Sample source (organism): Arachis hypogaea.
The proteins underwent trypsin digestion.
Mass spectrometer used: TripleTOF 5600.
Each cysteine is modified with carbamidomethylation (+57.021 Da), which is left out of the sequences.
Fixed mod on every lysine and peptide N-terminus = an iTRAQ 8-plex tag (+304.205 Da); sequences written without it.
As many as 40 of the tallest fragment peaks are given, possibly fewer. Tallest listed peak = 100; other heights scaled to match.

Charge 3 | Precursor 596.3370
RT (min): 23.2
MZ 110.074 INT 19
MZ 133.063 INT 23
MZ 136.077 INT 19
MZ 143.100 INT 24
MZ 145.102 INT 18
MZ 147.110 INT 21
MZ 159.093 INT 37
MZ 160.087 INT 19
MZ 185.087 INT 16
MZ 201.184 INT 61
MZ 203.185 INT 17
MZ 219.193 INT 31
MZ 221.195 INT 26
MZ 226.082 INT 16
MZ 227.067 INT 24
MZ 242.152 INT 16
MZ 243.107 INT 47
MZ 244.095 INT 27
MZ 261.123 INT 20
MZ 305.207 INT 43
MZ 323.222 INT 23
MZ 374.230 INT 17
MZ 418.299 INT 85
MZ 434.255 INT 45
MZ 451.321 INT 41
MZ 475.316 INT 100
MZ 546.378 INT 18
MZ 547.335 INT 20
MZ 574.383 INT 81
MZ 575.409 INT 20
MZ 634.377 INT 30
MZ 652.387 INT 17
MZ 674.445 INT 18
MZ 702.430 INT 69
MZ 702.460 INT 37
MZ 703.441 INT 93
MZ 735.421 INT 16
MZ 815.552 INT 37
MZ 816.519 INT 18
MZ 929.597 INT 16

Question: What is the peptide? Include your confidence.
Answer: ELTSTIWSNK [99%]

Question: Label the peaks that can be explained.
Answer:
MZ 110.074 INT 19 n/a
MZ 133.063 INT 23 n/a
MZ 136.077 INT 19 n/a
MZ 143.100 INT 24 n/a
MZ 145.102 INT 18 n/a
MZ 147.110 INT 21 n/a
MZ 159.093 INT 37 imm(W)
MZ 160.087 INT 19 n/a
MZ 185.087 INT 16 n/a
MZ 201.184 INT 61 n/a
MZ 203.185 INT 17 n/a
MZ 219.193 INT 31 n/a
MZ 221.195 INT 26 n/a
MZ 226.082 INT 16 n/a
MZ 227.067 INT 24 n/a
MZ 242.152 INT 16 n/a
MZ 243.107 INT 47 n/a
MZ 244.095 INT 27 n/a
MZ 261.123 INT 20 n/a
MZ 305.207 INT 43 n/a
MZ 323.222 INT 23 n/a
MZ 374.230 INT 17 n/a
MZ 418.299 INT 85 n/a
MZ 434.255 INT 45 b1
MZ 451.321 INT 41 y1
MZ 475.316 INT 100 n/a
MZ 546.378 INT 18 n/a
MZ 547.335 INT 20 b2
MZ 574.383 INT 81 n/a
MZ 575.409 INT 20 n/a
MZ 634.377 INT 30 y3-H2O
MZ 652.387 INT 17 y3
MZ 674.445 INT 18 n/a
MZ 702.430 INT 69 n/a
MZ 702.460 INT 37 n/a
MZ 703.441 INT 93 n/a
MZ 735.421 INT 16 b4
MZ 815.552 INT 37 n/a
MZ 816.519 INT 18 n/a
MZ 929.597 INT 16 n/a

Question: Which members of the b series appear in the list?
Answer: b1, b2 and b4.

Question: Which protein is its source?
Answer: AB hydrolase-1 domain-containing protein (Ahy_A02g005613, A0A445E760), residues 296 to 305.

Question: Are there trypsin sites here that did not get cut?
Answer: None present.

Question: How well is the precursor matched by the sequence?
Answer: The deviation from the calculated m/z of 596.3435 is -10.9 ppm.